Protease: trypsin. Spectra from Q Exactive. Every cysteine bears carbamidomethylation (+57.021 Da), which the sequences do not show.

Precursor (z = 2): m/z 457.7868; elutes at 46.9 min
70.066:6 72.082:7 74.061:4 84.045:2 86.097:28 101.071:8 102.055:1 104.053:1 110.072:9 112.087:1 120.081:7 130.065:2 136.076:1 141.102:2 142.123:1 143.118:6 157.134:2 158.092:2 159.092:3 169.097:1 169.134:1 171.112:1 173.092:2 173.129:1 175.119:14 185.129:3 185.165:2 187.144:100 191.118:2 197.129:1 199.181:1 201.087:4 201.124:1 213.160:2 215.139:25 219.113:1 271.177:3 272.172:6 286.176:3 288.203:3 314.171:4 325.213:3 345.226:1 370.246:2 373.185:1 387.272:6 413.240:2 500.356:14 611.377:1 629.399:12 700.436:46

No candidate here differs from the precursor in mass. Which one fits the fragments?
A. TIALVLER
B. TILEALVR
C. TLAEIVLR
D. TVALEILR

Option C: TLAEIVLR.

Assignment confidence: 99%
Peak identities: 175.119 = y1 +R, 288.203 = y2 +L, 387.272 = y3 +V, 500.356 = y4 +I, 629.399 = y5 +E, 700.436 = y6 +A, 215.139 = b2 +TL, 286.176 = b3 +A, 158.092 = y1-NH3, 271.177 = y2-NH3, 370.246 = y3-NH3, 197.129 = b2-H2O, 74.061 = a1, 187.144 = a2, 157.134 = internal-LA-CO, 173.092 = internal-AE-CO, 185.129 = internal-LA, 185.165 = internal-IV-CO, 201.087 = internal-AE, 213.160 = internal-IV, 314.171 = internal-LAE, 413.240 = internal-AEIV, 72.082 = imm(V), 84.045 = imm(E-H2O), 86.097 = imm(L/I), 102.055 = imm(E), 112.087 = imm(R-NH3)